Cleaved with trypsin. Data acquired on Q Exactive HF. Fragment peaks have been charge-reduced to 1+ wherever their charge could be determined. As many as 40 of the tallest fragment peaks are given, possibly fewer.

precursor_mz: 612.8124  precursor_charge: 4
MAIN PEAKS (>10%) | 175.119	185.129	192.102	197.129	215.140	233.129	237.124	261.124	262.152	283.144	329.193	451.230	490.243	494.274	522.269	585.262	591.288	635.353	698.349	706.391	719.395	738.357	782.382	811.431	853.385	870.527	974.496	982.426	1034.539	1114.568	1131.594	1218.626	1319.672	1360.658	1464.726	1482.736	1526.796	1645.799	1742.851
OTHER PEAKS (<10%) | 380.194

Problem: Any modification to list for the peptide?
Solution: No modification to report.

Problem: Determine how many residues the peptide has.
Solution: 24 residues in total.

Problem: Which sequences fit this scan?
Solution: {"IAPPGGAAAPYYTSPSLDFSRPGR": 0.99}

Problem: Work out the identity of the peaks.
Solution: y1+ at 175.119; b2+ at 185.129; int. PY-CO at 233.129; int. PY at 261.124; y3+ at 329.193; int. PPGGA at 380.194; int. PPGGAA at 451.230; b8+ at 635.353; b9+ at 706.391; y6+ at 719.395; y9+ at 1034.539; y10-NH3+ at 1114.568; y10+ at 1131.594; y11+ at 1218.626; y12+ at 1319.672; y13-H2O+ at 1464.726; y13+ at 1482.736; y14+ at 1645.799; y15+ at 1742.851

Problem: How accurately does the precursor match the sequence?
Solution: Error -1.2 ppm vs. calculated m/z 612.8131.